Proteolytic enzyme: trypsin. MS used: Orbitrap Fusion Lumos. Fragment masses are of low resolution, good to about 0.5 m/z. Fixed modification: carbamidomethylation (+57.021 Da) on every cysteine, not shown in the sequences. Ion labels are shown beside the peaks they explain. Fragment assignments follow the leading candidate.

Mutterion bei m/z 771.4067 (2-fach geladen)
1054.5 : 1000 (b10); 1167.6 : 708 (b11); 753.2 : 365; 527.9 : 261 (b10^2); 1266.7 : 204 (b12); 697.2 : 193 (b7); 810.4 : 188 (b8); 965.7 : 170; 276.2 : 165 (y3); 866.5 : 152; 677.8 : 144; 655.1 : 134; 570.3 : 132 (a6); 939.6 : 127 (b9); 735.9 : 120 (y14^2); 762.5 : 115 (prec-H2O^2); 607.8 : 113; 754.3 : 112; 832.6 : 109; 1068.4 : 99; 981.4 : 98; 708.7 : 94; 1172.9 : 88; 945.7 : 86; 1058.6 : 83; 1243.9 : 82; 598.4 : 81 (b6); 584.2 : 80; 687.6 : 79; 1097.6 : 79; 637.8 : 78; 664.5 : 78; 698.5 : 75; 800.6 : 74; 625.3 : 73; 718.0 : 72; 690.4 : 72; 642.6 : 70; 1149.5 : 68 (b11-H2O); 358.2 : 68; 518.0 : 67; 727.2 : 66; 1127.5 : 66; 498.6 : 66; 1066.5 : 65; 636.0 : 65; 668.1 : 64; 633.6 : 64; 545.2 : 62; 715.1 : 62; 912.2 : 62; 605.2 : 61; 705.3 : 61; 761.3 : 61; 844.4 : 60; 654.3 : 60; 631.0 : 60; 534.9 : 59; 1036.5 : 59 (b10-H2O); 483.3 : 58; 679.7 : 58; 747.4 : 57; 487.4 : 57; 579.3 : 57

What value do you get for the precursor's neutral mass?
1540.799 Da, found by subtracting 1.00728 from the m/z and multiplying the difference by 2.

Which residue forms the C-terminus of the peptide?
L/I, that is, leucine or isoleucine.

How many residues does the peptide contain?
15 amino acid residues.

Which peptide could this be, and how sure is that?
ADDPKAVLEDLVSGI, 0.99

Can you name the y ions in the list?
y3 and y14.

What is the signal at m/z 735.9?
It is y14^2 at m/z 735.9: the last 14 residues (DDPKAVLEDLVSGI), charge 2+.

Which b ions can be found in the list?
b6, b7, b8, b9, b10, b11 and b12.